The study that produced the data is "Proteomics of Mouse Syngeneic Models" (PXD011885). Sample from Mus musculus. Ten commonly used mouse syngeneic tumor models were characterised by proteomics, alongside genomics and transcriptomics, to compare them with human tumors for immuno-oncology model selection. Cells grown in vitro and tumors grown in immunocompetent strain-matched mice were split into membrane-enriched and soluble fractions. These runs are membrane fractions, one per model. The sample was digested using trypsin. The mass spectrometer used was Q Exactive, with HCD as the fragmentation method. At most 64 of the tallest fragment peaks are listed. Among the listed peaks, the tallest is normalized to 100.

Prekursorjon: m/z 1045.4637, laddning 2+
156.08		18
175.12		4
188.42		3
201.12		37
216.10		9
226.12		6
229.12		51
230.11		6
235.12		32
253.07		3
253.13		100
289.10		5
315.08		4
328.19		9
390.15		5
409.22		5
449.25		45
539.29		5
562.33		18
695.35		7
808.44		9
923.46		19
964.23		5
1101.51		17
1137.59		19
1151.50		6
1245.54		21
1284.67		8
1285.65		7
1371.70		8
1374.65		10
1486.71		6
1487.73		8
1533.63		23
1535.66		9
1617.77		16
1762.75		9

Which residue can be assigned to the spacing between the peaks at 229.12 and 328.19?
The difference is 99.07, which corresponds to valine (V), residue mass 99.07.

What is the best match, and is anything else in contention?
DIVTQC(+57.02)QSC(+57.02)C(+57.02)EFLPVPH
Chance of being right: 99%

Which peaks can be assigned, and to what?
156.08  y1
253.13  y2
449.25  y4
562.33  y5
1245.54  y10
1533.63  y12
1762.75  y14
229.12  b2
328.19  b3
235.12  y2-H2O
539.29  b5-H2O
201.12  a2
216.10  internal-QS
230.11  internal-TQ
289.10  internal-QC(+57.02)
390.15  internal-TQC(+57.02)

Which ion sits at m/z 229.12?
m/z 229.12 is labelled b2, which refers to the first 2 residues (DI), charge 1+.

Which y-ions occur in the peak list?
y1, y2, y4, y5, y10, y12 and y14.